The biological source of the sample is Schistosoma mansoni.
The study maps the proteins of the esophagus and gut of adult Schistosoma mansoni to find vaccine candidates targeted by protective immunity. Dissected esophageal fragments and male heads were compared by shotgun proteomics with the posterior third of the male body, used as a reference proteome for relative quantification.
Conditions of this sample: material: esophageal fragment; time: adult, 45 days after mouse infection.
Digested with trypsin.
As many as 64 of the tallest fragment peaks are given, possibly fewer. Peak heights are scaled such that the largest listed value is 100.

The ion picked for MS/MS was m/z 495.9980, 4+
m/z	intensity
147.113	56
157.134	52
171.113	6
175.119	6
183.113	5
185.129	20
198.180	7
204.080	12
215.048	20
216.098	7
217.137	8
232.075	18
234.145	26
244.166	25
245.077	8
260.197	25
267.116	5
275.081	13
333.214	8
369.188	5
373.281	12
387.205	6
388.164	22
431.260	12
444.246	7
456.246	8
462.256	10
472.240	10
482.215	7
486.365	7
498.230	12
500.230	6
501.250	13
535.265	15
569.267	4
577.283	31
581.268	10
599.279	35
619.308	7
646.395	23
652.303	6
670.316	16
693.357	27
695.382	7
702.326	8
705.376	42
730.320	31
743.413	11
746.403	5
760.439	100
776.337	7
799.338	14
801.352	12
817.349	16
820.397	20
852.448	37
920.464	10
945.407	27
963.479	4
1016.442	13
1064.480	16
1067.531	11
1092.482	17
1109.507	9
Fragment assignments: 147.113 -> y1, 157.134 -> a2, 185.129 -> b2, 234.145 -> y2, 333.214 -> y3, 369.188 -> internal PRD, 444.246 -> y4-H2O, 462.256 -> y4, 472.240 -> internal KDEV, 498.230 -> internal PRDE, 577.283 -> y5, 599.279 -> internal PRDET, 705.376 -> y6, 730.320 -> internal PRDETM, 852.448 -> y7, 963.479 -> y8-NH3, 1067.531 -> y9
Candidate peptides:
#1 IAPRDETMSQFKDEVSK (0.99)
Monoisotopic mass: 1979.9622 Da | Intensity explained: 38% | Cleavages seen: 9 of 16 | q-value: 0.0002 | From protein: Cofilin (G4LZY0) | Location: 41-57 | Residues the ladder does not order: I1-A2, P3-M8, S9-Q10
Looks chimeric with: AC[Carbamidomethyl]NC[Carbamidomethyl]LLLK, 2+, precursor 496.26. Ions: 232.075 -> b2, 260.197 -> y2, 373.281 -> y3, 486.365 -> y4, 646.395 -> y5, 760.439 -> y6, 920.464 -> y7